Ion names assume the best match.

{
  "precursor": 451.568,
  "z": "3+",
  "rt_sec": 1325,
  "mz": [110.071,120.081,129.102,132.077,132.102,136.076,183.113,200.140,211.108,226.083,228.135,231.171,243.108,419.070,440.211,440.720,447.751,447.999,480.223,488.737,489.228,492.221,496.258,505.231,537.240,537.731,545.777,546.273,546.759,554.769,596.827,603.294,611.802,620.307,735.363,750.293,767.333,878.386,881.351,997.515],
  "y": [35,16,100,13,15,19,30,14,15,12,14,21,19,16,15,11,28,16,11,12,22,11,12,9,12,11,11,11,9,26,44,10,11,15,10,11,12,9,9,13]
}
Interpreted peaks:
132.102,y1
231.171,y2
997.515,y9
620.307,y11++
228.135,b2
554.769,y10-NH3++
611.802,y11-NH3++
211.108,b2-NH3
200.140,a2
110.071,Imm-H
Best hit: LNQNGDHNTKVL, very likely
Modifications: none; Calculated mass: 1351.6844 Da; Share of listed intensity explained: 25%; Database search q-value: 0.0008; From protein: COMM domain-containing protein 2 (COMMD2, Q86X83); Protein positions: 154-165; Residues whose order the peaks leave open: N4-K10

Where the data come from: Organisms in this study: Escherichia coli and Homo sapiens. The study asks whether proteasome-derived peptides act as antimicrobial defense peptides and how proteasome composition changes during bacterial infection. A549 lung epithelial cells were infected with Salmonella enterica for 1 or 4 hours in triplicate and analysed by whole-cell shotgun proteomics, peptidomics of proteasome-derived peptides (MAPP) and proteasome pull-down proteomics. The sample: strain: A549; material: cells. Protease treatment was omitted before the peptides were measured. Fragmentation by HCD; spectra measured on Orbitrap Exploris 480.